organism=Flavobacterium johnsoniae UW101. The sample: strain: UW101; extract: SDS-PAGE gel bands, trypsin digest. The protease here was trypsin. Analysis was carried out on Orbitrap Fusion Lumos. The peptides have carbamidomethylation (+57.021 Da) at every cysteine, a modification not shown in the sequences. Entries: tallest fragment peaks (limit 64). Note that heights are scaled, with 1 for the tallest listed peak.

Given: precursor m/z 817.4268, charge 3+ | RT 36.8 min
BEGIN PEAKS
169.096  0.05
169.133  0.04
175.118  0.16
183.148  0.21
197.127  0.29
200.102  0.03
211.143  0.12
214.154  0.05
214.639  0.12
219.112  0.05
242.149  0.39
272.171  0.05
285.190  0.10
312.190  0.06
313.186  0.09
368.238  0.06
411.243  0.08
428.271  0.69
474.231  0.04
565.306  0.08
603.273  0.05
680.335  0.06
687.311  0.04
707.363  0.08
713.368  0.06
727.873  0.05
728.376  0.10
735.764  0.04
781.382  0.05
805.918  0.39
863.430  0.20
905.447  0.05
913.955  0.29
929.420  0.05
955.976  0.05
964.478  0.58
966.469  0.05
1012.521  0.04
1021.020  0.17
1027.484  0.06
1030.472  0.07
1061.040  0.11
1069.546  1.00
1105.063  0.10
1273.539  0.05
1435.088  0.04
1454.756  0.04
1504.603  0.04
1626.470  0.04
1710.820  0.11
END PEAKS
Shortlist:
  AGIAPLTTDGVNASAGGVQINDPRR 90%
Mods: none | Calculated mass: 2449.2673 Da | Precursor error: -3.6 ppm | Intensity explained: 74% | Bonds covered: 10 of 24 | Protein match: RagB/SusD domain protein (Fjoh_4815, A5FAF6) | Protein's organism: Flavobacterium johnsoniae | Precursor neutral mass: 2449.259 Da | Residues whose order the peaks leave open: A1-I3, G10-V11, N12-D22, P23-R24
Annotated peaks: 169.096 is int(AP); 175.118 is y1; 183.148 is int(PL-CO); 211.143 is int(PL); 214.154 is a3; 214.639 is y3^2; 242.149 is b3; 285.190 is a4; 312.190 is int(PLT); 313.186 is b4; 411.243 is y3-NH3; 428.271 is y3; 727.873 is y14^2; 805.918 is y16^2; 863.430 is y17^2; 905.447 is y18-NH3^2; 913.955 is y18^2; 964.478 is y19^2; 1021.020 is y20^2; 1061.040 is y21-NH3^2; 1069.546 is y21^2; 1105.063 is y22^2